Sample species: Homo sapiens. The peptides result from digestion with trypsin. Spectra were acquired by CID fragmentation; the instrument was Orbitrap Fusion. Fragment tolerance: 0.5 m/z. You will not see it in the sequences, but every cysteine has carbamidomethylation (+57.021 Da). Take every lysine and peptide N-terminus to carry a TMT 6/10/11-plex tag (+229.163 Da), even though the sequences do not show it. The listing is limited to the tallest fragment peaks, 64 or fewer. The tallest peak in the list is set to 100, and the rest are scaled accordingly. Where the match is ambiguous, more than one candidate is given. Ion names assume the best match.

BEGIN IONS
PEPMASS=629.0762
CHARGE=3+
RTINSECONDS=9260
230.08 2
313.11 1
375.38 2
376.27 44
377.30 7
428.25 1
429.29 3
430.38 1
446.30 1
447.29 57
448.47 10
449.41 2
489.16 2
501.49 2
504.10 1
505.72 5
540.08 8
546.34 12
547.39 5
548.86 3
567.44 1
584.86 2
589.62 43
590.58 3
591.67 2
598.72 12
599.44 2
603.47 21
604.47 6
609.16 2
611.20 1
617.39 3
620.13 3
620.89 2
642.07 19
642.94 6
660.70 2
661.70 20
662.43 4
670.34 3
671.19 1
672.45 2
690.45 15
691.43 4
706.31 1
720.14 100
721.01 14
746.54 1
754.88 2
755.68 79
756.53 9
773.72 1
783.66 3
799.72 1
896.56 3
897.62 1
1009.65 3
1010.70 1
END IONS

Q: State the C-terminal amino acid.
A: Lysine (K).

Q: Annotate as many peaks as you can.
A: y1 = 376.27, y2 = 447.29, y3 = 546.34, y4 = 603.47, y5 = 690.45, b6 = 896.56, b7 = 1009.65, b8 2+ = 548.86, b9 2+ = 598.72, b10 2+ = 642.07, b12 2+ = 720.14, b13 2+ = 755.68, y2-H2O = 429.29, y5-H2O = 672.45, y10-H2O 2+ = 599.44, b9-H2O 2+ = 589.62, b11-H2O 2+ = 661.70, y1 isotope = 377.30, y2 isotope = 448.47, y3 isotope = 547.39, y4 isotope = 604.47, y5 isotope = 691.43, b6 isotope = 897.62, b7 isotope = 1010.70

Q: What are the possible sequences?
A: VVIELLLSVSGVAK 0.99